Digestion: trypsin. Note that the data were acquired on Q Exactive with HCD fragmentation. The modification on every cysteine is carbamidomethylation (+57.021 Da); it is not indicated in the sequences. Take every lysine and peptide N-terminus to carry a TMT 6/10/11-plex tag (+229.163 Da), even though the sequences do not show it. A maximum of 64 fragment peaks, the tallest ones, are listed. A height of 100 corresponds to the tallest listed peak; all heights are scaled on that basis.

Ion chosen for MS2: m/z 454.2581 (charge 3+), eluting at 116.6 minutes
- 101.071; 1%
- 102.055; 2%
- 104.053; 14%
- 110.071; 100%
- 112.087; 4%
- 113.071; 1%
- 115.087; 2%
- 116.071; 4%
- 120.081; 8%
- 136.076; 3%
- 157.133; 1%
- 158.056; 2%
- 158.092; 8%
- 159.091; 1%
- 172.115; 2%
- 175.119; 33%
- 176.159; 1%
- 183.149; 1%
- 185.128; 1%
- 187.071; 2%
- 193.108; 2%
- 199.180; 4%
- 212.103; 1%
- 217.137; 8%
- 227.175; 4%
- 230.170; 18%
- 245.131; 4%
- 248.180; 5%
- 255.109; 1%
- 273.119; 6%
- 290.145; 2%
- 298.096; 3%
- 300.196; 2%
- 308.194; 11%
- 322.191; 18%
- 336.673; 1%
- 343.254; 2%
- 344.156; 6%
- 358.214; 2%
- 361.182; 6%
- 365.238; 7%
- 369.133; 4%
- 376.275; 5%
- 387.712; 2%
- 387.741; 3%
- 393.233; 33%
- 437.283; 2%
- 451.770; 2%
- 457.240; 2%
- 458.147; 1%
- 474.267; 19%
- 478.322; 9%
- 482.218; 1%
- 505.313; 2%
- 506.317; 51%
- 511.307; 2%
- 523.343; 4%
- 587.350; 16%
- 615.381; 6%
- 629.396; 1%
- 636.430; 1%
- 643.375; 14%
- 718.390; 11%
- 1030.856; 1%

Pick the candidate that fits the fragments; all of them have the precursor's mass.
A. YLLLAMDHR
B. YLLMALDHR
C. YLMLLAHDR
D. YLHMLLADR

YLHMLLADR, labeled D. Count the b and y ions that match: 3 for A, 3 for B, 4 for C and 11 for D.

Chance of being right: 0.99
Fragment assignments: 104.053 [immonium M]; 110.071 [immonium H]; 112.087 [immonium R-17]; 136.076 [immonium Y]; 157.133 [internal LA-28]; 158.092 [y1-17]; 175.119 [y1]; 185.128 [internal LA]; 187.071 [internal AD]; 199.180 [internal LL-28]; 217.137 [internal ML-28]; 227.175 [internal LL]; 230.170 [whole tag]; 245.131 [internal ML]; 273.119 [y2-17]; 290.145 [y2]; 322.191 [b3^2]; 344.156 [y3-17]; 358.214 [internal MLL]; 361.182 [y3]; 365.238 [a1]; 387.712 [b4^2]; 393.233 [b1]; 457.240 [y4-17]; 474.267 [y4]; 478.322 [a2]; 506.317 [b2]; 587.350 [y5]; 615.381 [a3]; 643.375 [b3]; 718.390 [y6]